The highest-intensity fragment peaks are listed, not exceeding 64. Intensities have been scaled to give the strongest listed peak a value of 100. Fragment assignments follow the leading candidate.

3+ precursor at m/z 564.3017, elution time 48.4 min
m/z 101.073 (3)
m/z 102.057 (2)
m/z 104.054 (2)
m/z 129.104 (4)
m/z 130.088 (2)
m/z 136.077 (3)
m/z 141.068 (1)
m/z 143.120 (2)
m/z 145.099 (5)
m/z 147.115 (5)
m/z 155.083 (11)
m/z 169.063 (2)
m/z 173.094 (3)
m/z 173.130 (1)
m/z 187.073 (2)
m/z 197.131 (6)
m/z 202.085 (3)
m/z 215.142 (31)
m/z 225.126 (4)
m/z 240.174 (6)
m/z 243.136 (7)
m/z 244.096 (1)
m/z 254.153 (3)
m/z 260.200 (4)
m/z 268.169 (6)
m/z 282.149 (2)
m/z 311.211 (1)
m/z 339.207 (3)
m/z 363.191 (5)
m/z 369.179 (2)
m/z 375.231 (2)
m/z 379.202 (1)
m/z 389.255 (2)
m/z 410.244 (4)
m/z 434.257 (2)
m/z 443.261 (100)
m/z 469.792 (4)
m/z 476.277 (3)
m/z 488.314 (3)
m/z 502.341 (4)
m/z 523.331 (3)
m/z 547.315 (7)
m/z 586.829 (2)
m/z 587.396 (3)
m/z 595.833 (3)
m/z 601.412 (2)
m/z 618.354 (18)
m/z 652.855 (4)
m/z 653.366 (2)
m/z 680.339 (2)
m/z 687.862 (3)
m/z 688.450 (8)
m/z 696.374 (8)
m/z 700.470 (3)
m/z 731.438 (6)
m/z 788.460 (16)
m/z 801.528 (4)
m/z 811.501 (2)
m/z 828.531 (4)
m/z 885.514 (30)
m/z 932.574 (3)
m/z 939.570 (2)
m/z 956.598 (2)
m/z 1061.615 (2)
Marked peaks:
- y1, 147.115
- y3, 389.255
- y4, 502.341
- y5, 601.412
- y6, 688.450
- y7, 801.528
- y8, 932.574
- y9, 1061.615
- y10++, 595.833
- y11++, 652.855
- y12++, 696.374
- b2, 187.073
- y1-H2O, 129.104
- y1-NH3, 130.088
- y10-H2O++, 586.829
- y12-NH3++, 687.862
- b2-H2O, 169.063
- b3-H2O, 282.149
- b4-H2O, 369.179
- a1, 102.057
- M immonium, 104.054
Top candidate: EGLSNEEMLSVLNKK
P(correct): 0.90
Modified residues: none
Elemental formula: C71H123N19O26S
Calculated monoisotopic mass: 1689.8607 Da
Mass error: +13.3 ppm
Cleavages seen: 12 of 14
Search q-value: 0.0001
Observed mass: 1689.883 Da
Further peaks fit a co-eluting peptide: ELPGIAAISEK [z=2] - b2 243.136, y3 363.191, y4 476.277, y5 547.315, y6 618.354, y7 731.438, y8 788.460, y9 885.514

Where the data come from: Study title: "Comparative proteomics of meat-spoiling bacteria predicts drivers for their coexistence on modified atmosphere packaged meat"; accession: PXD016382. Conditions of this sample: material: bacterial cells; medium: meat simulation medium; time: exponential growth phase. Digested with trypsin. Fragmentation: HCD; instrument: Q Exactive HF-X.